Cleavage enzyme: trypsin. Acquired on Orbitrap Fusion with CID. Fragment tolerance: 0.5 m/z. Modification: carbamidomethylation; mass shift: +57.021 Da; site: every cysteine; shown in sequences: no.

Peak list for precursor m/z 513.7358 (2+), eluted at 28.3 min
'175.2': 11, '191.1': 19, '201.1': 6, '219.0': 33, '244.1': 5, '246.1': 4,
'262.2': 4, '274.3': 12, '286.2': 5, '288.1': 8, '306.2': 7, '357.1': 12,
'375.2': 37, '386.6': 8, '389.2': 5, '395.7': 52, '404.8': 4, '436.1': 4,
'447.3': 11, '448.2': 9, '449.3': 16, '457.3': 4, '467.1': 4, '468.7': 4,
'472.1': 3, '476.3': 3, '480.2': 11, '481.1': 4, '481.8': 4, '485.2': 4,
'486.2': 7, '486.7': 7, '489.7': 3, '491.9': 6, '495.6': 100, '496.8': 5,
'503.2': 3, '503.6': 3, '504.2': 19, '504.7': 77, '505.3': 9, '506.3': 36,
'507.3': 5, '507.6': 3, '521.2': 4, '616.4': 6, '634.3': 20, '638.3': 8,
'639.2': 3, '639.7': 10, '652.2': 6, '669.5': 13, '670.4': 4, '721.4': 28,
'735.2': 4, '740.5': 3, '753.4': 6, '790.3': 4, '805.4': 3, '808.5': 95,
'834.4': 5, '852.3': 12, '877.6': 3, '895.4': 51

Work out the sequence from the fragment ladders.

Precursor (2+) at m/z 513.7358: neutral mass 1025.457 Da.

y series | from C-terminus | start H2O + H+ (19.018):
y1 175.2: +156.2 = R
y2 274.3: +99.1 = V
y3 375.2: +100.9 = T
y4 506.3: +131.1 = M
y5 634.3: +128.0 = K/Q
y6 721.4: +87.1 = S
y7 808.5: +87.1 = S
y8 895.4: +86.9 = S
Subtract the last y ion from the whole peptide (MH+): 131.1 = M

b-ion ladder, read starting at the N-terminus, from a single proton (1.007):
b2 219.0: +218.0 = a gap that could be A + F, or A + M(+15.99), or M + S
b3 306.2: +87.2 = S
b5 521.2: +215.0 = a gap that could be K/Q + S, or N + T
b6 652.2: +131.0 = M
b7 753.4: +101.2 = T
b8 852.3: +98.9 = V
Taking water and the last b ion from MH+ leaves 156.2 = R

For the matched peptide, MSSSQMTVR, the calculated mass is 1025.463 Da. Caveat: nothing in these steps tells K from Q.

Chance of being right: 0.99
Peaks accounted for: y1 175.2, y2 274.3, y3 375.2, y4 506.3, y5 634.3, y6 721.4, y7 808.5, y8 895.4, b2 219.0, b3 306.2, b5 521.2, b6 652.2, b7 753.4, b8 852.3, y5-H2O 616.4, y7-H2O++ 395.7, b2-H2O 201.1, b3-H2O 288.1, b5-H2O 503.2, b5-NH3 504.2, b7-H2O 735.2, b8-H2O 834.4, a2 191.1, prec-H2O++ 504.7, y4 iso1 507.3